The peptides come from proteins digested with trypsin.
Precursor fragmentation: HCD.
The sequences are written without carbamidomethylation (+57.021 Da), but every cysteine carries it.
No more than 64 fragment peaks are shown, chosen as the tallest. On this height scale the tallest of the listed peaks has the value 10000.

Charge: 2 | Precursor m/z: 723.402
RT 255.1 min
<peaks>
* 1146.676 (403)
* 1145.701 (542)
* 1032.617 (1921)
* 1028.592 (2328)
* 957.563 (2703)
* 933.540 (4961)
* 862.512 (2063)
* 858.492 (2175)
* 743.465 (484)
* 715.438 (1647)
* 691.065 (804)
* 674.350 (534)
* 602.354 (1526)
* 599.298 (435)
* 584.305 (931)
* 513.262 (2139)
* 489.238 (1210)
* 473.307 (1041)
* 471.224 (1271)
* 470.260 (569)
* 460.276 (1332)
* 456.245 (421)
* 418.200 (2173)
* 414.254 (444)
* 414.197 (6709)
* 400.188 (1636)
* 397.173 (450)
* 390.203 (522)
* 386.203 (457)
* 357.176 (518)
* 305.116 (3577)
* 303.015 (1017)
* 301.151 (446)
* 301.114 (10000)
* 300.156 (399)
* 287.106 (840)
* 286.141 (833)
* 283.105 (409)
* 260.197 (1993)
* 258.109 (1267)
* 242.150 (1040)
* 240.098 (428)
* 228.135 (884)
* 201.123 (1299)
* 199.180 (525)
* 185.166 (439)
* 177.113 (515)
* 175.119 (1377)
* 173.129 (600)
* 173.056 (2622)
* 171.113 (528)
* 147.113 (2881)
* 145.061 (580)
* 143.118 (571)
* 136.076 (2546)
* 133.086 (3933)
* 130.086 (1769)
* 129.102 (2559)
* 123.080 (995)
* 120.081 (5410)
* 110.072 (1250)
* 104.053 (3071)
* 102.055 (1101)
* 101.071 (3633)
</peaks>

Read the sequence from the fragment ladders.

A precursor at m/z 723.402 with charge 2+ means a neutral mass of 1444.789 Da.

y series | from C-terminus | start H2O + H+ (19.018):
y1 147.113: +128.095 = K
y2 260.197: +113.084 = L/I
y4 473.307: +213.110 = a gap that may be G + R, or N + V (this step gives no order)
y5 602.354: +129.047 = E
y6 715.438: +113.084 = L/I
y7 862.512: +147.074 = F
y8 933.540: +71.028 = A
y9 1032.617: +99.077 = V
y10 1145.701: +113.084 = L/I
Beyond the last y ion, up to the whole peptide (MH+): 300.10 = a gap (residues unknown)

Starting from a proton (1.007), the b series reads from the N-terminus:
b? 173.056: +172.049 = a gap that may be D + G (this step gives no order)
b? 301.114: +128.058 = Q
b? 414.197: +113.083 = L/I
b? 513.262: +99.065 = V
b? 584.305: +71.043 = A

That gives [172.049 Da]QLVAFLE[213.110 Da]LK; these steps do not settle the rest. L is written for L/I.

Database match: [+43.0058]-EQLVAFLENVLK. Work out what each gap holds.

172.049: [+43.0058]-E, 172.048 by calculation
213.110: NV, 213.111 by calculation
Peptide mass: 1444.793 Da (calculated).

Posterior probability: 99%
Peak labels: y1 at 147.113, y2 at 260.197, y4 at 473.307, y5 at 602.354, y6 at 715.438, y7 at 862.512, y8 at 933.540, y9 at 1032.617, y10 at 1145.701, b1 at 173.056, b2 at 301.114, b3 at 414.197, b4 at 513.262, b5 at 584.305, y1-H2O at 129.102, y1-NH3 at 130.086, b2-H2O at 283.105, b3-NH3 at 397.173, a1 at 145.061, a3 at 386.203, int. VA-CO at 143.118, int. VA at 171.113, int. QL at 242.150, int. LEN at 357.176, int. FLE at 390.203, int. LENV at 456.245, Imm-Q at 101.071, Imm-E at 102.055, Imm-F at 120.081